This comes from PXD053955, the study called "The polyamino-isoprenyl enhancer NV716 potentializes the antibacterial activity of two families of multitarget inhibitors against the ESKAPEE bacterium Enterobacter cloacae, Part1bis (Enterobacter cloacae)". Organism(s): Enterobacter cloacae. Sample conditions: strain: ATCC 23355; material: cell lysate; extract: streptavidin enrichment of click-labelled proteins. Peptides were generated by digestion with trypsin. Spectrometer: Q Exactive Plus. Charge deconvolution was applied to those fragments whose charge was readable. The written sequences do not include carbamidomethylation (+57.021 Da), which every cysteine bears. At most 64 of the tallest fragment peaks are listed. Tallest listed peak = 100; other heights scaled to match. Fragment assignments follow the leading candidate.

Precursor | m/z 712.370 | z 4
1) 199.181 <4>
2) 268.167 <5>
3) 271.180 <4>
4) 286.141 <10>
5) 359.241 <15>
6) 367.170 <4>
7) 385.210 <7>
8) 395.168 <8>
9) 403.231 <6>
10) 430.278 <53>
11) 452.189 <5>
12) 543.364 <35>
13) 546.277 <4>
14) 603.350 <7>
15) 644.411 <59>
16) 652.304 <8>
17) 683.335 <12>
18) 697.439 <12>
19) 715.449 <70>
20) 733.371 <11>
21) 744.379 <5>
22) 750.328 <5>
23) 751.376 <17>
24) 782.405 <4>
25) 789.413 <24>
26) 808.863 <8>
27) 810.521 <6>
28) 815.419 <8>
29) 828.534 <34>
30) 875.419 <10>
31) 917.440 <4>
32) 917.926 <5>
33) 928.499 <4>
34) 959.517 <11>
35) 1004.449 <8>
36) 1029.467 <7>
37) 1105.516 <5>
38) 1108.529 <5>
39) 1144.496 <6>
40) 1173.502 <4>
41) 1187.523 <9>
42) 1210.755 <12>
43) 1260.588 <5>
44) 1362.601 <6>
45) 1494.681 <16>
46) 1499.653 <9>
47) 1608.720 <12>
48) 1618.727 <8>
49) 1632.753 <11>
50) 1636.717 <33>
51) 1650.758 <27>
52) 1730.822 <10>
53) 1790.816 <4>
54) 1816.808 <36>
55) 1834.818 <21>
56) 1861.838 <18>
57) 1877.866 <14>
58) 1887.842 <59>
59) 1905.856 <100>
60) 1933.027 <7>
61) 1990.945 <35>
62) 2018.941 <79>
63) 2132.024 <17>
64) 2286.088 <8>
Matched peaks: 1905.856 b18, 2018.941 b19, 715.449 y7, 1887.842 b18-H2O, 644.411 y6, 430.278 y4, 1816.808 b17-H2O, 1990.945 a19, 543.364 y5, 828.534 y8, 1636.717 b15, 1834.818 b17, 751.376 b8, 2132.024 b20, 359.241 y3, 1877.866 a18, 697.439 y7-H2O, 1210.755 y12, 1608.720 a15, 733.371 b8-H2O, 1499.653 b14, 652.304 b7, 2286.088 b22-H2O, 395.168 b4, 1029.467 b10, 1933.027 y18, 810.521 y8-H2O, 1144.496 b11, 1362.601 b13, 452.189 b5, 750.328 b14 2+, 271.180 y2-NH3, 367.170 a4
Match: GEAHGVTVYDDFAHHPTAILATLAALR (near certain)
Modified residues: none
Molecular formula: C128H196N36O38
Matched intensity: 75%
Backbone bonds with an ion: 18 of 26
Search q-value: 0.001
Order not shown by the fragments: G1-H4, V6-T7, F12-A13, P16-T17, A25-R27